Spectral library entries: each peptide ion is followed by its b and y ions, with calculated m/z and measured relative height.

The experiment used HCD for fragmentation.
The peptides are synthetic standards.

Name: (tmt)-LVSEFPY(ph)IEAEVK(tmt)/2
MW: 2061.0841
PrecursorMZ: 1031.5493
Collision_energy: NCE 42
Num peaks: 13
343.254 100 b1+
376.276 64 y1+
442.323 52 b2+
475.344 30 y2+
529.355 38 b3+
604.387 17 y3+
658.397 67 b4+
675.424 22 y4+
804.466 13 y5+
805.466 32 b5+
902.518 4 b6+
917.551 8 y6+
1257.633 8 y8+

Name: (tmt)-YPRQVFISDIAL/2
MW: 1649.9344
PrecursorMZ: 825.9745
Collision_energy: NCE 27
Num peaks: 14
132.102 1 y1+
203.139 6 y2+
393.234 10 b1+
510.795 2 b6++
567.337 7 b7++
610.853 3 b8++
668.367 100 b9++
724.909 74 b10++
760.427 94 b11++
873.514 2 b5+
1133.667 3 b7+
1258.715 6 y11+
1335.726 3 b9+
1448.810 2 b10+

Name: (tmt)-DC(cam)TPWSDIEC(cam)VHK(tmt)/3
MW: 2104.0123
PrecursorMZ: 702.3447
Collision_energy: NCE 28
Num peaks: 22
257.171 50 y2++
306.705 13 y3++
345.197 7 b1+
376.276 61 y1+
386.720 25 y4++
451.242 18 y5++
507.784 38 y6++
513.335 100 y2+
565.297 8 y7++
606.275 42 b3+
608.813 7 y8++
612.403 23 y3+
701.853 93 y9++
750.379 15 y10++
772.434 28 y4+
865.379 11 b12++
889.408 15 b5+
901.476 20 y5+
976.440 9 b6+
1091.467 45 b7+
1333.593 13 b9+
1493.624 6 b10+

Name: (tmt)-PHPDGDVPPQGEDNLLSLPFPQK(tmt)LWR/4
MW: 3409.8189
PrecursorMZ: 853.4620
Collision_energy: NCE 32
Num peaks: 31
175.119 3 y1+
367.195 1 b5++
424.709 35 b6++
464.282 11 b2+
474.243 19 b7++
522.769 11 b8++
528.829 3 y6++
635.325 1 b10++
650.890 14 y8++
663.836 1 b11++
676.362 3 b4+
707.432 4 y9++
750.948 13 y10++
785.870 1 b13++
789.772 8 y18+++
807.490 13 y11++
822.123 100 y19+++
842.892 4 b14++
848.410 33 b6+
864.032 4 y12++
899.434 4 b15++
921.054 6 y13++
947.478 44 b7+
978.567 4 y14++
1043.088 1 y15++
1056.652 3 y6+
1071.599 9 y16++
1135.628 3 y17++
1184.155 16 y18++
1232.681 8 y19++
1300.773 6 y8+

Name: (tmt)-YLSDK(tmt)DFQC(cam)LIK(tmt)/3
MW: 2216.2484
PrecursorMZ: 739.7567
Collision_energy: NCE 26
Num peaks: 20
376.276 26 y1+
393.234 10 b1+
489.360 17 y2+
506.318 8 b2+
533.321 5 b5++
590.834 100 b6++
602.444 10 y3+
664.369 14 b7++
708.377 35 b4+
728.398 31 b8++
755.447 68 y8++
762.474 14 y4+
808.413 21 b9++
812.960 4 y9++
856.476 15 y10++
864.955 28 b10++
890.533 7 y5+
913.018 21 y11++
921.497 24 b11++
1037.602 38 y6+

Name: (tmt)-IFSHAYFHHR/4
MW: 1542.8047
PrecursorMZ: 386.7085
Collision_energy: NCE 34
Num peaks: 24
156.593 23 y2++
175.119 87 y1+
225.122 26 y3++
298.656 16 y4++
312.178 97 y2+
323.160 13 y7+++
343.254 100 b1+
357.710 98 b4++
380.188 17 y5++
393.229 74 b5++
415.706 16 y6++
449.237 47 y3+
474.761 15 b6++
484.236 9 y7++
490.323 57 b2+
527.752 2 y8++
577.355 66 b3+
596.305 38 y4+
601.286 3 y9++
714.414 7 b4+
759.369 22 y5+
785.451 7 b5+
830.406 20 y6+
948.514 3 b6+

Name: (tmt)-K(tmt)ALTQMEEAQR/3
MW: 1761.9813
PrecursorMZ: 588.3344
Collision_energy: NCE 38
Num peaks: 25
175.119 100 y1+
294.218 36 b1++
303.178 8 y2+
329.736 68 b2++
374.215 56 y3+
386.278 68 b3++
436.802 44 b4++
500.831 98 b5++
503.257 39 y4+
566.352 50 b6++
587.428 12 b1+
630.873 76 b7++
632.300 22 y5+
658.465 8 b2+
695.394 55 b8++
730.913 17 b9++
763.340 28 y6+
771.549 6 b3+
794.942 14 b10++
872.597 5 b4+
891.399 14 y7+
992.447 27 y8+
1000.656 4 b5+
1105.531 9 y9+
1176.568 15 y10+